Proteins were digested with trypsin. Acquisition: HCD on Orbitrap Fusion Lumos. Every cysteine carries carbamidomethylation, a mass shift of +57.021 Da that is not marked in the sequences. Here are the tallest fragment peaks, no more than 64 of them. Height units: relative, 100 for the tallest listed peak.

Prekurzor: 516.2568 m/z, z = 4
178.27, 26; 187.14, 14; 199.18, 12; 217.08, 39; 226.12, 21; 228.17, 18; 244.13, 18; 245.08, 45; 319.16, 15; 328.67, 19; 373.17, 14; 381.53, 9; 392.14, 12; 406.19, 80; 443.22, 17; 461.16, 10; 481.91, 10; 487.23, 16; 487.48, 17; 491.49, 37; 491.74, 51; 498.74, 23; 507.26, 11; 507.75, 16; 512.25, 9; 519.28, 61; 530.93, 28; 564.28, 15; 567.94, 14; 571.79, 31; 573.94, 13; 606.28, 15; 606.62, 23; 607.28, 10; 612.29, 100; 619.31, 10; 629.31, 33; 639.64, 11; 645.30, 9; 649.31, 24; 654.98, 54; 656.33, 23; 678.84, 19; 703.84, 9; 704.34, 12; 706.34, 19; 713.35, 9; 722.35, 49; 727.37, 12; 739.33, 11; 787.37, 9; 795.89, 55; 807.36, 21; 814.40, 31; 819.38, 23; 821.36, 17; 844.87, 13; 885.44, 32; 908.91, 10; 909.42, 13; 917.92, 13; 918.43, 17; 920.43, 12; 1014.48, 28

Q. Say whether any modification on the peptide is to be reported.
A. No, nothing to report.

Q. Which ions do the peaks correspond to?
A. y3 = 319.16, y4 = 406.19, y5 = 519.28, y6 = 656.33, y6^2 = 328.67, y7 = 727.37, y8 = 814.40, y9 = 885.44, y9^2 = 443.22, y10 = 1014.48, y10^2 = 507.75, y11^2 = 571.79, y11^3 = 381.53, y12^2 = 629.31, y13^2 = 678.84, y14^2 = 722.35, y14^3 = 481.91, y15^2 = 795.89, y15^3 = 530.93, y16^3 = 573.94, y17^2 = 917.92, y17^3 = 612.29, y18^3 = 654.98, y18^4 = 491.49, b2 = 228.17, b5 = 619.31, b6 = 706.34, b8 = 920.43, b13^2 = 703.84, y2-H2O = 244.13, y10-H2O^2 = 498.74, y14-H2O^2 = 713.35, y15-NH3^2 = 787.37, y17-H2O^2 = 908.91, y17-NH3^2 = 909.42, DE-CO internal = 217.08, DE internal = 245.08, KDE internal = 373.17, DEF internal = 392.14, y18^4 iso1 = 491.74, b13^2 iso1 = 704.34, y17^2 iso1 = 918.43

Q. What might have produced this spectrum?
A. {"VKDEFSVDKEASAHISGDK": "almost certain"}